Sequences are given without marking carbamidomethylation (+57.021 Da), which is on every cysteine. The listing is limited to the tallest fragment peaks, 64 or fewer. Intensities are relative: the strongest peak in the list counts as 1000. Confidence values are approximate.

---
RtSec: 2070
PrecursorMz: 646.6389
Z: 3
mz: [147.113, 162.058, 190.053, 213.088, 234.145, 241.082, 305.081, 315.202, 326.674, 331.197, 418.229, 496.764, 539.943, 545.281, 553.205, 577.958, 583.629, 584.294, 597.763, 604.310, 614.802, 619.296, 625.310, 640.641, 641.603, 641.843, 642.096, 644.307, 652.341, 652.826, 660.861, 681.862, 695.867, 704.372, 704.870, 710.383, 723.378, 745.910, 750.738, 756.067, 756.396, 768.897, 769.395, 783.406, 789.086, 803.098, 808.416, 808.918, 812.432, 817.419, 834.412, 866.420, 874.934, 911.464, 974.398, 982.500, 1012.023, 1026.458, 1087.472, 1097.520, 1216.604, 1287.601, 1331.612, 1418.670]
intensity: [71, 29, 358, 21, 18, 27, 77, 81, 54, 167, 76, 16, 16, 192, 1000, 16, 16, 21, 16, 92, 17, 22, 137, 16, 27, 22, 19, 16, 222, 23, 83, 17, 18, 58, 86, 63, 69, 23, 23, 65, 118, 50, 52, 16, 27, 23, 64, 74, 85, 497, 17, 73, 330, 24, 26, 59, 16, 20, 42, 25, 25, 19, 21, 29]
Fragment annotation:
147.113,y1 +K
234.145,y2 +S
331.197,y3 +P
418.229,y4 +S
652.341,y6 +PH
326.674,y6++
723.378,y7 +A
660.861,y12++
704.372,y13++ +S
768.897,y14++ +E
817.419,y15++ +P
545.281,y15+++
874.934,y16++ +D
190.053,b1 +[Acetyl]-M[Oxidation]
305.081,b2 +D
974.398,b8
1087.472,b9 +L
834.412,y8-NH3
808.416,y15-H2O++
866.420,y16-NH3++
241.082,b2-CH4SO
162.058,a1
625.310,precursor-CH4SO+++
640.641,precursor-H2O+++
213.088,internal DP
704.870,y13++ isotope
769.395,y14++ isotope
808.918,y15-H2O++ isotope
Best candidate: [Acetyl]-M[Oxidation]DPESERALQAPHSPSK [99%]
Modified residues: acetylation on the N-terminus and oxidation on M1
Calculated mass: 1936.8949 Da
Intensity explained: 58%
Cleavages seen: 13 of 16
Observed mass: 1936.895 Da

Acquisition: The biological material was derived from Homo sapiens. Experimental condition: strain: U2OS; extract: His10-SUMO-2 conjugate purification (denaturing). Protein cleavage by trypsin. Spectra were acquired by HCD fragmentation.